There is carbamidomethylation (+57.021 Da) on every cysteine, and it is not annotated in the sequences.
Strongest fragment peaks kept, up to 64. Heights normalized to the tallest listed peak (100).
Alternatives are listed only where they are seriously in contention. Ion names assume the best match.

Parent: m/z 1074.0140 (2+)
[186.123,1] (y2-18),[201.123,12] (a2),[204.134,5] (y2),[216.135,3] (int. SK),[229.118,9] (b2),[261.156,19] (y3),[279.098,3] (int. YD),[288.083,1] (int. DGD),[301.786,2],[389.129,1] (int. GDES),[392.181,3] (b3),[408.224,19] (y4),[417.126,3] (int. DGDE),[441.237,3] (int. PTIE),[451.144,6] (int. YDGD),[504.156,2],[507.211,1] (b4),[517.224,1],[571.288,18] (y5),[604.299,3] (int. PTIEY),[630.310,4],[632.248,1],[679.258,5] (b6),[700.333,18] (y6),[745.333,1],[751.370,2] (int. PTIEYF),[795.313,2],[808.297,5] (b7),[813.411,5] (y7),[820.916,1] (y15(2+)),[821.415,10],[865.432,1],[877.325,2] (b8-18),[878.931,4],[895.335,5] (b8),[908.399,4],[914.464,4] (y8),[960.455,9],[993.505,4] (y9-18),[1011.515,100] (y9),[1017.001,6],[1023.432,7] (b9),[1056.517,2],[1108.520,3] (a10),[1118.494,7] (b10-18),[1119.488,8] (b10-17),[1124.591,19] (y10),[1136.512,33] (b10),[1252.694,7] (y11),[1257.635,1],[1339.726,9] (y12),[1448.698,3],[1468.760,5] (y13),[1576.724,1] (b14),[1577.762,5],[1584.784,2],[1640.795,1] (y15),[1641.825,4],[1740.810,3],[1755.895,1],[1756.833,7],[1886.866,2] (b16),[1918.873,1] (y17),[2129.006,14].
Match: DLYDGDESKIPTIEYFGGK
Estimated probability: 0.99
Mods: none
Elemental formula: C97H143N21O34
Precursor mass error: +1.3 ppm
Matched intensity: 80%
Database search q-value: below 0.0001
Protein match: Fatty acid synthase subunit beta (SMACR_00840, A0A8S8ZKQ6)
Protein positions: 1102-1120
Observed mass: 2146.013 Da

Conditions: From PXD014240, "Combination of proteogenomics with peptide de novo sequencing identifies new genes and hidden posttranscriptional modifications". Sample species: Sordaria macrospora. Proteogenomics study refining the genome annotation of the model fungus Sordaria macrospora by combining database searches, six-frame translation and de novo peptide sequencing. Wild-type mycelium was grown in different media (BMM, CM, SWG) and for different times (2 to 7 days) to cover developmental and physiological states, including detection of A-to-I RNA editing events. Proteins were digested with trypsin.